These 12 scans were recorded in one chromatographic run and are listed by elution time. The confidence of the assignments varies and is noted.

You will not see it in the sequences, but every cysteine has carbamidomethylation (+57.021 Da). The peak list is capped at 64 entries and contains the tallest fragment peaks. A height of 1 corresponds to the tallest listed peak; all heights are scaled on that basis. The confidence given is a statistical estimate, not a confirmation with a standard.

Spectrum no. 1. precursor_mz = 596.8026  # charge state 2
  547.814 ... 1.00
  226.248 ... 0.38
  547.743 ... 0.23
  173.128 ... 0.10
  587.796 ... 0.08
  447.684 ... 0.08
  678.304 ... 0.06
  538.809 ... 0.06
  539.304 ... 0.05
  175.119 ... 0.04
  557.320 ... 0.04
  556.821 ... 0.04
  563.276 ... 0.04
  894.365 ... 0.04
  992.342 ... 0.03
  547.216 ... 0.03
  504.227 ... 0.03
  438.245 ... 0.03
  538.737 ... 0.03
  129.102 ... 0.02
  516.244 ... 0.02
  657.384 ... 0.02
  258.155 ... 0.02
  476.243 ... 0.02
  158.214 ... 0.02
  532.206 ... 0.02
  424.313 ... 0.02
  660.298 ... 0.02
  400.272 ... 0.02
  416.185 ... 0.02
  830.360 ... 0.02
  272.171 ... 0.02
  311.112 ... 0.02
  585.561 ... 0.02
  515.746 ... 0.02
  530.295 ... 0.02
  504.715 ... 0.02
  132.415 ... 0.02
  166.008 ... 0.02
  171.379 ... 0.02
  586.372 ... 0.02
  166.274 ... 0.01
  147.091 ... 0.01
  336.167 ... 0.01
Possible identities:
1) RTPT[+79.9663]WAKPR (90%)
Backbone bonds with an ion: 5 of 8 | Neutral mass: 1191.591 Da
Peak annotations: 175.119 [y1] | 258.155 [b2] | 272.171 [y2] | 400.272 [y3] | 438.245 [b4-H3PO4] | 547.814 [parent-H3PO4^2] | 587.796 [parent-H2O^2] | 657.384 [y5]

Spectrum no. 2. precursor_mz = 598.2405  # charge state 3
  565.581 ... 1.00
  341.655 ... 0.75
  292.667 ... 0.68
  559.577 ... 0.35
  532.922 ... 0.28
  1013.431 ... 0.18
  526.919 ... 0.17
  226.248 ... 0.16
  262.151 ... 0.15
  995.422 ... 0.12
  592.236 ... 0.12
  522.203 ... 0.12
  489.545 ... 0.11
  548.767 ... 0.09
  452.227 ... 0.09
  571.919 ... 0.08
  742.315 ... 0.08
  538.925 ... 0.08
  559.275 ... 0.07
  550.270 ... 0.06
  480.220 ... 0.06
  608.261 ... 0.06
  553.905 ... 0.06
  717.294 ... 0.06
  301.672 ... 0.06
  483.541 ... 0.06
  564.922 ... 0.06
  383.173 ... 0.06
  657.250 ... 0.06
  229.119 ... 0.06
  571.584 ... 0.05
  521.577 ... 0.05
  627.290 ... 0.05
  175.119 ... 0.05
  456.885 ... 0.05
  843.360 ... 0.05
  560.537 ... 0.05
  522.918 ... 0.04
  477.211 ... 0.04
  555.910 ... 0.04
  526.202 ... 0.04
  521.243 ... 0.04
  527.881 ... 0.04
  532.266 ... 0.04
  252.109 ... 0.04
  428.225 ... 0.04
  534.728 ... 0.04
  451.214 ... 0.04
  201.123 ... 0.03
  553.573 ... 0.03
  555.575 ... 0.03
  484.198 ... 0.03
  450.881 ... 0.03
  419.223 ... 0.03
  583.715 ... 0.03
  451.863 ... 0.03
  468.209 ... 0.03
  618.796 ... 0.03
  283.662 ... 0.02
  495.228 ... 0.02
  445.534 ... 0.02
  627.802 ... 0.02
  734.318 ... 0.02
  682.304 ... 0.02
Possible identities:
1) LDNHFDTST[+79.9663]PRS[+79.9663]SR (80%)
2) LDNHFDTST[+79.9663]PRSS[+79.9663]R (15%)
Localization is not certain.
Neutral mass: 1791.700 Da
Peak annotations for the first candidate: 175.119 [y1] | 201.123 [a2] | 229.119 [b2] | 252.109 [int NH] | 262.151 [y2] | 292.667 [y5-H3PO4^2] | 341.655 [y5^2] | 383.173 [y6-H3PO4^2] | 452.227 [a4] | 477.211 [y8-H3PO4^2] | 480.220 [b4] | 522.203 [y12^3] | 526.202 [y8^2] | 534.728 [y9-H3PO4^2] | 565.581 [parent-H3PO4^3] | 583.715 [y9^2] | 592.236 [parent-H2O^3] | 608.261 [y10-H3PO4^2] | 627.290 [b5] | 657.250 [y10^2] | 682.304 [y5] | 717.294 [b12-H3PO4^2] | 742.315 [b6] | 843.360 [b7] | 1013.431 [b9-H3PO4]

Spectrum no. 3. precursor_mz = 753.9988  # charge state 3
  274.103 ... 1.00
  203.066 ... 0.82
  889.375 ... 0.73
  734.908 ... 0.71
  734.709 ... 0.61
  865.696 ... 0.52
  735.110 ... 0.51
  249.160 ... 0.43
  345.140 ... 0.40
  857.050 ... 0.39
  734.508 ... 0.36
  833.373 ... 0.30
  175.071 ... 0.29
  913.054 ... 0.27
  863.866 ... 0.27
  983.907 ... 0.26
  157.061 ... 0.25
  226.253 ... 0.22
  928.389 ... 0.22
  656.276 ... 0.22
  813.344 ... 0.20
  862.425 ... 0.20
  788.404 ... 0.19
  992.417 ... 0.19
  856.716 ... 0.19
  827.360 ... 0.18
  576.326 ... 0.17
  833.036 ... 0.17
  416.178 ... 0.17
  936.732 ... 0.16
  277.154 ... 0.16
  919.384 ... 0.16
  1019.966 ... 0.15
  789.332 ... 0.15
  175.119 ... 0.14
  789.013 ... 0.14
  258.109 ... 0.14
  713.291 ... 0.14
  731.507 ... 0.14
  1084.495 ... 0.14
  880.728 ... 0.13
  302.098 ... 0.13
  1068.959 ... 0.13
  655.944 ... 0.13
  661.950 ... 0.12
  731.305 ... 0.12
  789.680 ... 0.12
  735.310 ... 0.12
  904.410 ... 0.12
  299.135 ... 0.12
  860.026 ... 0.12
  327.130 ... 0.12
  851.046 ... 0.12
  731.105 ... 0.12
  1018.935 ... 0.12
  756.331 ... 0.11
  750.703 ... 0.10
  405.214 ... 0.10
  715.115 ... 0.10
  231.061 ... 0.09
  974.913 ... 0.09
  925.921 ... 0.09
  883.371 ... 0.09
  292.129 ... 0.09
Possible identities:
1) LYQETSIDGHSS[+79.9663]PASSSAQSK (65%)
2) LYQETSIDGHS[+79.9663]SPASSSAQSK (15%)
Localization is not certain.
Neutral mass: 2258.975 Da
Peak annotations for the first candidate: 249.160 [a2] | 277.154 [b2] | 405.214 [b3] | 661.950 [y19^3] | 713.291 [y14^2] | 813.344 [y16^2] | 862.425 [y9] | 863.866 [y17^2] | 919.384 [y18-H2O^2] | 928.389 [y18^2] | 983.907 [y19-NH3^2] | 992.417 [y19^2]

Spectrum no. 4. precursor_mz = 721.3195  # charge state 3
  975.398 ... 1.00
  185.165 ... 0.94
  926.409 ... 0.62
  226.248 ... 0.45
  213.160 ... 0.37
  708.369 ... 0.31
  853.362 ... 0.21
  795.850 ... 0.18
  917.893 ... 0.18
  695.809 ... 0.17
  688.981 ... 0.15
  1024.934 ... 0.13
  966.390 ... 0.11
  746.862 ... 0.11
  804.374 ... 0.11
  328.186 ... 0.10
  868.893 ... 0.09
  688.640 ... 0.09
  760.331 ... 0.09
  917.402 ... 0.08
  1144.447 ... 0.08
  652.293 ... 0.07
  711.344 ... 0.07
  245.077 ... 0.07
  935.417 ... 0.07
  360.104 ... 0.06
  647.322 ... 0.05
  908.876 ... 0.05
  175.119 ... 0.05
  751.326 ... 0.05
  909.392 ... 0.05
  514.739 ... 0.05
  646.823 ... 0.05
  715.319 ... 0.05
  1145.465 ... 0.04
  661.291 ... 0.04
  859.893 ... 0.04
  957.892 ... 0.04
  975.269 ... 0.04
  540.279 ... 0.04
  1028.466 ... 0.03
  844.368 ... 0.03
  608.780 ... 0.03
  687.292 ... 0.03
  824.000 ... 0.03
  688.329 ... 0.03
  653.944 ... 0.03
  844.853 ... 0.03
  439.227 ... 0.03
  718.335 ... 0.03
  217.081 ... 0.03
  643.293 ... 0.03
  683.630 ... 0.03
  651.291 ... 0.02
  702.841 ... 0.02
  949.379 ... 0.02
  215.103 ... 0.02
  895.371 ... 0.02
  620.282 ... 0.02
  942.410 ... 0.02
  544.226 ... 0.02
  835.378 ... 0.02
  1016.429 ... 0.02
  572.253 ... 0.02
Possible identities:
1) LVDEDAESSGRQS[+79.9663]PATYTR (98%)
Backbone bonds with an ion: 13 of 18 | Neutral mass: 2160.937 Da
Peak annotations: 175.119 [y1] | 185.165 [a2] | 213.160 [b2] | 215.103 [int VD] | 217.081 [int ES] | 245.077 [int DE] | 328.186 [b3] | 360.104 [int DED] | 439.227 [y3] | 540.279 [y4] | 572.253 [b5] | 608.780 [y10^2] | 643.293 [b6] | 646.823 [y12-H3PO4^2] | 647.322 [y12-H3PO4^2 isotope] | 652.293 [y11^2] | 687.292 [y12-NH3^2] | 695.809 [y12^2] | 708.369 [y6] | 711.344 [y13-H3PO4^2] | 715.319 [parent-H2O^3] | 746.862 [y14-H3PO4^2] | 751.326 [y13-H2O^2] | 760.331 [y13^2] | 795.850 [y14^2] | 804.374 [y15-H3PO4^2] | 844.853 [y15-NH3^2] | 853.362 [y15^2] | 868.893 [y16-H3PO4^2] | 908.876 [y16-H2O^2] | 917.893 [y16^2] | 926.409 [y17-H3PO4^2] | 966.390 [y17-H2O^2] | 975.398 [y17^2] | 1024.934 [y18^2]

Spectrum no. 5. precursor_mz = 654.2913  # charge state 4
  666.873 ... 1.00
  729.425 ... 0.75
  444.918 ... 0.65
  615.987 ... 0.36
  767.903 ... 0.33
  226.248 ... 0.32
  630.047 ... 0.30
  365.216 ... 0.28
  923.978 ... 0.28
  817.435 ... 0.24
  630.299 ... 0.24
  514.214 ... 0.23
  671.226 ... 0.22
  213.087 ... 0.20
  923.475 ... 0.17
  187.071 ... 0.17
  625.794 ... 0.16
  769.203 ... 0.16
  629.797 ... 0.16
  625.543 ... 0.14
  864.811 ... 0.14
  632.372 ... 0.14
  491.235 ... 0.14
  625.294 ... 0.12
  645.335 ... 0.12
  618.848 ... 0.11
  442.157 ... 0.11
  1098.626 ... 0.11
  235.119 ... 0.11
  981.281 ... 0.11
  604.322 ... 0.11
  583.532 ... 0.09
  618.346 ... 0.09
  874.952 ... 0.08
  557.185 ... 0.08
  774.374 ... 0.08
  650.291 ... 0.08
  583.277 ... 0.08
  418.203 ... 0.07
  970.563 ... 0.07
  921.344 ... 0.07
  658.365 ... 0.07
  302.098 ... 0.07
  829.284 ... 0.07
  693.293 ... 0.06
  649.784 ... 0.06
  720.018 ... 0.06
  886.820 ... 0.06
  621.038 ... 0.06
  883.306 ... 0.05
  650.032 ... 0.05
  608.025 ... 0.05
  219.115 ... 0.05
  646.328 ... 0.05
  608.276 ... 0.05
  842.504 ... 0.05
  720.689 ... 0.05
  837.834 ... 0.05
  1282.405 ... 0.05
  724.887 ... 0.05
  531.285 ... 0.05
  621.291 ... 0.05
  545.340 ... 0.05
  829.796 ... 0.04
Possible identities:
1) ADDGT[+79.9663]DNPDVSDPHQQIPSEIKR (99%)
Backbone bonds with an ion: 14 of 22 | Neutral mass: 2613.136 Da
Peak annotations: 187.071 [b2] | 213.087 [int PD] | 235.119 [int PH] | 302.098 [b3] | 365.216 [y6^2] | 442.157 [b5-H3PO4] | 444.918 [y11^3] | 491.235 [int PHQQ] | 514.214 [int PDVSD] | 545.340 [y4] | 557.185 [b6-H3PO4] | 604.322 [int PHQQI] | 615.987 [y16^3] | 618.346 [y10^2] | 618.848 [y10^2 isotope] | 629.797 [parent-H3PO4^4] | 630.047 [parent-H3PO4^4 isotope] | 630.299 [parent-H3PO4^4 2nd isotope] | 632.372 [y5] | 649.784 [parent-H2O^4] | 650.032 [parent-NH3^4] | 658.365 [y11-NH3^2] | 666.873 [y11^2] | 671.226 [b7-H3PO4] | 729.425 [y6] | 767.903 [y13^2] | 769.203 [b7] | 817.435 [y14^2] | 837.834 [b16-H3PO4^2] | 842.504 [y7] | 874.952 [y15^2] | 883.306 [b9-H3PO4] | 886.820 [b16^2] | 923.475 [y16^2] | 923.978 [y16^2 isotope] | 970.563 [y8] | 981.281 [b9] | 1098.626 [y9] | 1282.405 [b12]

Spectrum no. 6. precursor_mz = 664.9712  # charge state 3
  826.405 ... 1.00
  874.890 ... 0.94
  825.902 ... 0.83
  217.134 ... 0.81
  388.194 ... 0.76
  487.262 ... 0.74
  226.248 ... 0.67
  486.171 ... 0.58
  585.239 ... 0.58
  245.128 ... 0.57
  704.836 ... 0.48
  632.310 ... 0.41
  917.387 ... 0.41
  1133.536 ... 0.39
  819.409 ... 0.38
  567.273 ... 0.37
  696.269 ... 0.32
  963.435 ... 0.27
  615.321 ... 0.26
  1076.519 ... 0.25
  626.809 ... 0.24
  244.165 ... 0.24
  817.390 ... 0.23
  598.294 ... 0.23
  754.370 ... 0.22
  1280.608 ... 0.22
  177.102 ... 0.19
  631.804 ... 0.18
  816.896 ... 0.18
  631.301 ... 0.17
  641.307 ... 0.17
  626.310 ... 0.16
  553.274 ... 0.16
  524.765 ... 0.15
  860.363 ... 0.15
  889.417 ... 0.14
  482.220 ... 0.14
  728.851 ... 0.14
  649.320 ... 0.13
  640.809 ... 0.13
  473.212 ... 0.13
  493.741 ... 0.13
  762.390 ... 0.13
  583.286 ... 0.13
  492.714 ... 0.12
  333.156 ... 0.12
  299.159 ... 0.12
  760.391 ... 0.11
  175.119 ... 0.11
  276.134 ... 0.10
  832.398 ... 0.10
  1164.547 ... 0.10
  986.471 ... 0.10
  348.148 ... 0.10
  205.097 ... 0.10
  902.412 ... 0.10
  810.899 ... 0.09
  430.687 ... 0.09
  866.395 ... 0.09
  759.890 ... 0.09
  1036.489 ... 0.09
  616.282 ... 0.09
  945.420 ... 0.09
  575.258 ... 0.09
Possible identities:
1) FPPPHQDGSLGFQVGSS[+79.9663]R (70%)
2) FPPPHQDGSLGFQVGS[+79.9663]SR (25%)
Localization is not certain.
Neutral mass: 1991.892 Da
Peak annotations for the first candidate: 175.119 [y1] | 177.102 [int GF-CO] | 205.097 [int GF] | 217.134 [a2] | 245.128 [b2] | 276.134 [int FQ] | 333.156 [int GFQ] | 348.148 [y6-H2O^2] | 388.194 [y4-H3PO4] | 430.687 [y7^2] | 473.212 [b9-H2O^2] | 482.220 [b9^2] | 486.171 [y4] | 487.262 [y5-H3PO4] | 567.273 [b11^2] | 575.258 [int PPHQD] | 585.239 [y5] | 615.321 [y6-H3PO4] | 631.804 [b12-H2O^2] | 632.310 [parent-H3PO4^3] | 640.809 [b12^2] | 641.307 [b12^2 isotope] | 696.269 [y6-NH3] | 704.836 [b13^2] | 728.851 [y14-H3PO4^2] | 754.370 [b14^2] | 762.390 [y7-H3PO4] | 817.390 [b16-H2O^2] | 819.409 [y8-H3PO4] | 825.902 [y16-H3PO4^2] | 826.405 [b16^2] | 860.363 [y7] | 874.890 [y16^2] | 917.387 [y8] | 945.420 [b9-H2O] | 963.435 [b9] | 1076.519 [b10] | 1133.536 [b11] | 1280.608 [b12]

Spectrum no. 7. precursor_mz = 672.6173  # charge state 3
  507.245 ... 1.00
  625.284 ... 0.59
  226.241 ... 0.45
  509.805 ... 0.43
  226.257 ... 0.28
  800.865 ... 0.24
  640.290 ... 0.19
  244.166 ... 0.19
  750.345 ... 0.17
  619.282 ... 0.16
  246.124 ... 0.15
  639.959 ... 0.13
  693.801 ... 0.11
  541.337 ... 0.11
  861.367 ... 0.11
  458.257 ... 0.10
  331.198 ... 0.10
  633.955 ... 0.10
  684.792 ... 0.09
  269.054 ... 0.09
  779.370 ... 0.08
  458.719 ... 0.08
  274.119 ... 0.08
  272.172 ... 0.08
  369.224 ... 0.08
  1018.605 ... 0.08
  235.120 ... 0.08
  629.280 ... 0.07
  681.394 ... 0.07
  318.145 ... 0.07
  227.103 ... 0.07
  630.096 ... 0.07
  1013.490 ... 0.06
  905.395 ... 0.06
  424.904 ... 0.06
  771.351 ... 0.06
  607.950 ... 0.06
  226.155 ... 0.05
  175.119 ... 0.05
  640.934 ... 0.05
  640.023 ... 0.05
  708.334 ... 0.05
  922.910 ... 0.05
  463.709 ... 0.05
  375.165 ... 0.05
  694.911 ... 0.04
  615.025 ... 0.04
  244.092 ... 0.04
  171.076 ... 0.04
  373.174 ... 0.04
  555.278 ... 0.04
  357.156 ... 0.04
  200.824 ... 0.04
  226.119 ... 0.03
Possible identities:
1) TS[+79.9663]FTLEEDPHAS[+79.9663]PLSPK (55%)
2) T[+79.9663]SFTLEEDPHAS[+79.9663]PLSPK (40%)
Localization is not certain.
Neutral mass: 2014.830 Da
Peak annotations for the first candidate: 171.076 [b2-H3PO4] | 226.155 [y2-H2O] | 235.120 [int PH] | 244.166 [y2] | 269.054 [b2] | 318.145 [b3-H3PO4] | 331.198 [y3] | 458.257 [y9-H3PO4^2] | 458.719 [y8^2] | 507.245 [y9^2] | 541.337 [y5] | 629.280 [y11^2] | 639.959 [parent-H3PO4^3] | 640.290 [parent-H3PO4^3 isotope] | 681.394 [y7-H3PO4] | 684.792 [y12-H2O^2] | 693.801 [y12^2] | 708.334 [y6] | 750.345 [y13^2] | 779.370 [y7] | 800.865 [y14^2] | 905.395 [b8-H3PO4] | 1013.490 [y9]

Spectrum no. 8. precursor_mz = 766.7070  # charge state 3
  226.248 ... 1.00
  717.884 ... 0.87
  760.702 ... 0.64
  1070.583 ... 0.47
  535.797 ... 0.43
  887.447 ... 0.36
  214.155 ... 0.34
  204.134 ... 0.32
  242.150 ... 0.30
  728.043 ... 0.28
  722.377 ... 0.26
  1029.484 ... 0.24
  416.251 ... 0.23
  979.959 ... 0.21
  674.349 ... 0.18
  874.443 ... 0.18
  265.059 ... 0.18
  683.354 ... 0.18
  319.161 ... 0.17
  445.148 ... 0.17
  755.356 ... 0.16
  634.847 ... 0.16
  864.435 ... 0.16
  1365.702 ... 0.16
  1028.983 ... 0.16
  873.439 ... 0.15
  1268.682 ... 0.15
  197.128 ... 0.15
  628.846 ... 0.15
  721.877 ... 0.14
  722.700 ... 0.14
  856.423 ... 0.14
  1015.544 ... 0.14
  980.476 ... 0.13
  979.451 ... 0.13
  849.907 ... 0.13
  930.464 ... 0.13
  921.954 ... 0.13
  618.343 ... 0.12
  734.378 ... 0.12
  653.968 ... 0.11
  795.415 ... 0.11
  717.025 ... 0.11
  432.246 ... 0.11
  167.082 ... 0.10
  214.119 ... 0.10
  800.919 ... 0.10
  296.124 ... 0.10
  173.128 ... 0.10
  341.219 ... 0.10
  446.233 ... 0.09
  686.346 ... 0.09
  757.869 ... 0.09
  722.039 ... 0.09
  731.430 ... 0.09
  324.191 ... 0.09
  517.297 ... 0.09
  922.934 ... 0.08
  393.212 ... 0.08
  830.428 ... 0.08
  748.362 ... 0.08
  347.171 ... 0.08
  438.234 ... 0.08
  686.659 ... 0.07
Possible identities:
1) QLVNSS[+79.9663]FADLQKPQTELDGK (50%)
2) QLVNS[+79.9663]SFADLQKPQTELDGK (50%)
Localization is not certain.
Neutral mass: 2297.099 Da
Peak annotations for the first candidate: 204.134 [y2] | 214.155 [a2] | 242.150 [b2] | 319.161 [y3] | 324.191 [b3-NH3] | 341.219 [b3] | 432.246 [y4] | 438.234 [b4-NH3] | 628.846 [y11^2] | 721.877 [y13^2] | 760.702 [parent-H2O^3] | 795.415 [y14^2] | 873.439 [y16-H3PO4^2] | 887.447 [y8] | 930.464 [y17-H3PO4^2] | 979.451 [y17^2] | 979.959 [y17^2 isotope] | 1015.544 [y9] | 1028.983 [y18^2] | 1029.484 [y18^2 isotope]

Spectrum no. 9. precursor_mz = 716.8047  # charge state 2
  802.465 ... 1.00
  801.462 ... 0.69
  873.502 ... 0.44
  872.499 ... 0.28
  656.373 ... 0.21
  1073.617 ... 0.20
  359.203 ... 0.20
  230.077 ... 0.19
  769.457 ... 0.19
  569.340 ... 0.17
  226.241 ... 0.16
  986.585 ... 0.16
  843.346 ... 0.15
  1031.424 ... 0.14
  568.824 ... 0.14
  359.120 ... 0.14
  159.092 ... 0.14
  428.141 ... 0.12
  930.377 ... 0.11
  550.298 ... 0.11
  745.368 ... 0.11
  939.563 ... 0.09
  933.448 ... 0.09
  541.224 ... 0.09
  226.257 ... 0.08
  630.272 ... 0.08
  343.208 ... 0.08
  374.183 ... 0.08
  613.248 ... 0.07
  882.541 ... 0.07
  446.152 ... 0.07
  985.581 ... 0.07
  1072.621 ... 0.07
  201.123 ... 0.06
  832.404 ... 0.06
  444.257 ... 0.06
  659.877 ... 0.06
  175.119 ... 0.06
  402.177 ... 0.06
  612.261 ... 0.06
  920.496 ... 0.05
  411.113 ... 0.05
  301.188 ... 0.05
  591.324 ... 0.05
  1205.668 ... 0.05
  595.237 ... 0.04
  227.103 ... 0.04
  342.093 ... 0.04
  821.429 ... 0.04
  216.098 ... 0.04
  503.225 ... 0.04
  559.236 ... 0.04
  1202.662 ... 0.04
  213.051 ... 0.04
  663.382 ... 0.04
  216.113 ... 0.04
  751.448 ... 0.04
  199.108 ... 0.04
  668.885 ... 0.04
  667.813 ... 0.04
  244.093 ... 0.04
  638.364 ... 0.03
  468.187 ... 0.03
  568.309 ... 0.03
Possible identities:
1) TGGWTSPFMS[+79.9663]PGK (90%)
Backbone bonds with an ion: 6 of 12 | Neutral mass: 1431.595 Da
Peak annotations: 159.092 [imm. W] | 216.098 [b3] | 301.188 [y3] | 374.183 [a4] | 402.177 [b4] | 468.187 [y4] | 503.225 [b5] | 667.813 [parent-H3PO4^2] | 745.368 [y7-H3PO4] | 832.404 [y8-H3PO4] | 843.346 [y7] | 930.377 [y8] | 933.448 [y9-H3PO4] | 1031.424 [y9]
Another precursor seems to contribute: DNESLAPIFTPAR, charge 2, m/z 715.87; its peaks: 175.119 [y1] | 230.077 [b2] | 343.208 [y3] | 359.120 [b3] | 444.257 [y4] | 446.152 [b4] | 559.236 [b5] | 591.324 [y5] | 630.272 [b6] | 801.462 [y7] | 872.499 [y8] | 985.581 [y9] | 1072.621 [y10]

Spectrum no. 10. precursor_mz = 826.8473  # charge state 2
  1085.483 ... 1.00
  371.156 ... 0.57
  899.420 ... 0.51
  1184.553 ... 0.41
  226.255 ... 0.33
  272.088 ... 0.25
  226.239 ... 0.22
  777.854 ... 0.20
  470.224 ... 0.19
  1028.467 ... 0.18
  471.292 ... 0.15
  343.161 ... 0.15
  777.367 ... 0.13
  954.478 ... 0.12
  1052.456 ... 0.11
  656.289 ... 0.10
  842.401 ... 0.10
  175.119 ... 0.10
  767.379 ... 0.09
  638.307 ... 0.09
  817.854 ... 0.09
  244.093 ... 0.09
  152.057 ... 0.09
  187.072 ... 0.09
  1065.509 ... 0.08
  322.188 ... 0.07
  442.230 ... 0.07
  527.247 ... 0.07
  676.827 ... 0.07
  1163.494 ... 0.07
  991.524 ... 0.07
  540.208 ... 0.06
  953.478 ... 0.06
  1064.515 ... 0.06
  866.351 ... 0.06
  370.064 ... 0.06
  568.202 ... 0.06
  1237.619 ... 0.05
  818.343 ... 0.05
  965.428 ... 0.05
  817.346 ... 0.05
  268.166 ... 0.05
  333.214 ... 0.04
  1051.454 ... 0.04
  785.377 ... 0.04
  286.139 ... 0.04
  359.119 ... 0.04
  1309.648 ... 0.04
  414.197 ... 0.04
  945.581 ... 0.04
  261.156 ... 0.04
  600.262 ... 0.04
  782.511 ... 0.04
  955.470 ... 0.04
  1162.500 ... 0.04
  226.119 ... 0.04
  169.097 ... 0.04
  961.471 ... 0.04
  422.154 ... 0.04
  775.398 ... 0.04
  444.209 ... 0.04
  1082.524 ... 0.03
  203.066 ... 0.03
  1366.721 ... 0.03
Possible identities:
1) SDS[+79.9663]VVGEGGFGCVFR (90%)
2) S[+79.9663]DSVVGEGGFGCVFR (5%)
Localization is not certain.
Backbone bonds with an ion: 11 of 14 | Neutral mass: 1651.680 Da
Peak annotations for the first candidate: 175.119 [y1] | 187.072 [int GE] | 203.066 [b2] | 244.093 [int GEG] | 272.088 [b3-H3PO4] | 286.139 [int VGE] | 322.188 [y2] | 343.161 [int VGEG] | 370.064 [b3] | 371.156 [b4-H3PO4] | 470.224 [b5-H3PO4] | 527.247 [b6-H3PO4] | 540.208 [a5] | 568.202 [b5] | 638.307 [y5] | 656.289 [b7-H3PO4] | 676.827 [y13-H3PO4^2] | 777.854 [parent-H3PO4^2] | 785.377 [y6] | 842.401 [y7] | 899.420 [y8] | 1028.467 [y9] | 1085.483 [y10] | 1184.553 [y11]

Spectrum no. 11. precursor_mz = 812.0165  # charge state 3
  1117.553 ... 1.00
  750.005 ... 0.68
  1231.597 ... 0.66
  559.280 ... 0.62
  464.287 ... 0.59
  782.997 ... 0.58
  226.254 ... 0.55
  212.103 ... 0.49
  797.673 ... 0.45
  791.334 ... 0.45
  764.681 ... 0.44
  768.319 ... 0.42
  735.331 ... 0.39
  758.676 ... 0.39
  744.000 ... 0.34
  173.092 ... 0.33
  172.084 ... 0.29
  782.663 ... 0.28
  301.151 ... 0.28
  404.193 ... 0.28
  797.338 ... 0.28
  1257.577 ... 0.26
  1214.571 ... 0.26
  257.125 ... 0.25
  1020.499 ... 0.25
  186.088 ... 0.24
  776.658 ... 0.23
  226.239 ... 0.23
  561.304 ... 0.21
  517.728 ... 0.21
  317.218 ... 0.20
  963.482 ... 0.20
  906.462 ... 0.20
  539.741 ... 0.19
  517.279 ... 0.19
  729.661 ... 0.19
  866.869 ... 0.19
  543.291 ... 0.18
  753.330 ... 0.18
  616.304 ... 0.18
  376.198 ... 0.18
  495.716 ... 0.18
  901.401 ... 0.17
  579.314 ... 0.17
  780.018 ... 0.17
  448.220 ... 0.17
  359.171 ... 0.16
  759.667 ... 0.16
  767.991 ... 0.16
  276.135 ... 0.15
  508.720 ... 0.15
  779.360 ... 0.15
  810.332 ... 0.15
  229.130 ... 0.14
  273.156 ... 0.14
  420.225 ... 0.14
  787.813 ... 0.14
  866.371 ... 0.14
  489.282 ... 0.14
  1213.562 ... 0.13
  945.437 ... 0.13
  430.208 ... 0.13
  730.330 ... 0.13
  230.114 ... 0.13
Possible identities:
1) M[+15.9949]KFQILEKAY[+79.9663]ECVDPATS[+79.9663]K (30%)
2) VSPFQM[+15.9949]CSSAEGSLGESDSMRR (15%)
3) M[+15.9949]KFQILEKAYECVDPAT[+79.9663]S[+79.9663]K (10%)
4) M[+15.9949]KFQILEKAY[+79.9663]ECVDPAT[+79.9663]SK (5%)
Neutral mass: 2433.028 Da
Peak annotations for the first candidate: 212.103 [b3^2] | 276.135 [b2] | 430.208 [y8-H3PO4^2] | 730.330 [b11-H2O^2] | 779.360 [parent-H3PO4^3] | 797.338 [y7] | 906.462 [b7]

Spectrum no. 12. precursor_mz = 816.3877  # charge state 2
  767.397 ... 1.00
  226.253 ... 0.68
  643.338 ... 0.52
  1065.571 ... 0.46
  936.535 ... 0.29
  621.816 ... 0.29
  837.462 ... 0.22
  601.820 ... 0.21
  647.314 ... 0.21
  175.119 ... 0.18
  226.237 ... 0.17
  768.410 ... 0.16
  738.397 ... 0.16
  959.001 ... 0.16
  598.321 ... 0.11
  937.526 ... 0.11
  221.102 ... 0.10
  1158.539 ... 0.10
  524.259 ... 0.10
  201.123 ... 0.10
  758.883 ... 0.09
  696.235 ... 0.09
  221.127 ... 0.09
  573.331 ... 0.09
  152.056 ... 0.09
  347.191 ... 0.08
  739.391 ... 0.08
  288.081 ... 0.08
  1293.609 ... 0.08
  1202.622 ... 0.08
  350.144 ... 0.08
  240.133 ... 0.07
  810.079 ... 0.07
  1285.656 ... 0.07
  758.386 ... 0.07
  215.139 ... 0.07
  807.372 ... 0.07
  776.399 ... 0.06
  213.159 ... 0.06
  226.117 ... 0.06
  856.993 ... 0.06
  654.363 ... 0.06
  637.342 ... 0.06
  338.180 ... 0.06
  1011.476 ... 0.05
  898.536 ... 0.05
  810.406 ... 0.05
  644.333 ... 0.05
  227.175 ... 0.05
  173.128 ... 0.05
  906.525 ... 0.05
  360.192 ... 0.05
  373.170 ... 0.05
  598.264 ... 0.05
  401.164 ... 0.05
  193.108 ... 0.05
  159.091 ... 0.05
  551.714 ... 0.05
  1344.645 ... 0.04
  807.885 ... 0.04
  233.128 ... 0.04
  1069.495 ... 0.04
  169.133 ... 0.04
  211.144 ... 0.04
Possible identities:
1) TFT[+79.9663]HEVVTLWYR (85%)
2) T[+79.9663]FTHEVVTLWYR (15%)
Localization is not certain.
Backbone bonds with an ion: 9 of 11 | Neutral mass: 1630.761 Da
Peak annotations for the first candidate: 159.091 [imm. W] | 173.128 [int VT-CO] | 175.119 [y1] | 201.123 [int VT] | 215.139 [int TL] | 221.127 [a2] | 338.180 [y2] | 524.259 [y3] | 598.264 [b5-H3PO4] | 601.820 [y9^2] | 637.342 [y4] | 643.338 [y10-H3PO4^2] | 696.235 [b5] | 738.397 [y5] | 767.397 [parent-H3PO4^2] | 807.372 [parent-H2O^2] | 807.885 [parent-NH3^2] | 837.462 [y6] | 936.535 [y7] | 1065.571 [y8] | 1202.622 [y9] | 1285.656 [y10-H3PO4]

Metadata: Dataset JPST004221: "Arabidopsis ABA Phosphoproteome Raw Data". In terms of species, the sample is from Arabidopsis thaliana. Experimental condition: strain: Col-0; genotype: wild type; material: root; treatment: abscisic acid (ABA); dose: 50 µM; time: 0 min; extract: phosphopeptide enrichment (HAMMOC). Proteins were subjected to digestion with trypsin. Spectra were acquired by HCD fragmentation; the instrument was Q Exactive.